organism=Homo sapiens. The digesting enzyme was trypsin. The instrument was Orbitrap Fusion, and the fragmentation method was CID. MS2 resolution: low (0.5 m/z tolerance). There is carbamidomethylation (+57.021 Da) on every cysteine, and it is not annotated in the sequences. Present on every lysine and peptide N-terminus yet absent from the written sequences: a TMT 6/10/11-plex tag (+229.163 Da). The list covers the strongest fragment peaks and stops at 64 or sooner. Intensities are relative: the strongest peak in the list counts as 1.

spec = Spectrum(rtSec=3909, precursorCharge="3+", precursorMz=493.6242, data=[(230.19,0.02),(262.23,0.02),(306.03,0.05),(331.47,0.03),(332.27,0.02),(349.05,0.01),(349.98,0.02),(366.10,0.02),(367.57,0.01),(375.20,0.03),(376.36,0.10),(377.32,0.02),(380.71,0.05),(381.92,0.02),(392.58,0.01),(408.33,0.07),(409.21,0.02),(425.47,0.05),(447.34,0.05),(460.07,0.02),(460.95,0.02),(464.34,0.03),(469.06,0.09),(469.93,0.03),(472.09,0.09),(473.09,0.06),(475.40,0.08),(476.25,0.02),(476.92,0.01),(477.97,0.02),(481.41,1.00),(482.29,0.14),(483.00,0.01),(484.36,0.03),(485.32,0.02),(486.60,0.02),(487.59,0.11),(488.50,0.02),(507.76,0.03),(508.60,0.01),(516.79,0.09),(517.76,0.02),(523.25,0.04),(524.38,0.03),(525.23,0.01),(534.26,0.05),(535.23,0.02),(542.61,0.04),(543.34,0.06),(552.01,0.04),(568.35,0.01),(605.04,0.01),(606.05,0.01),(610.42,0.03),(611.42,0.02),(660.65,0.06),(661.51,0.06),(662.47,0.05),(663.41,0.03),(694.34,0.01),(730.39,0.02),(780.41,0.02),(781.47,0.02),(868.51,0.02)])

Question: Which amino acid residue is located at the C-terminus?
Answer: Lysine (K)

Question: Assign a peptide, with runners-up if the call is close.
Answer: SALTQSQSAK
Reliability: near certain
Alternatives: none found

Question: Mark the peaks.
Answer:
- 487.59: precursor-18^3
- 376.36: y(1)
- 516.79: b(8)^2
- 534.26: y(3)
- 447.34: y(2)
- 375.20: y(5)^2
- 377.32: y(1) isotope
- 535.23: y(3) isotope

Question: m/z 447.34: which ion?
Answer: The signal at m/z 447.34 is annotated y(2): the last 2 residues (AK), charge 1+.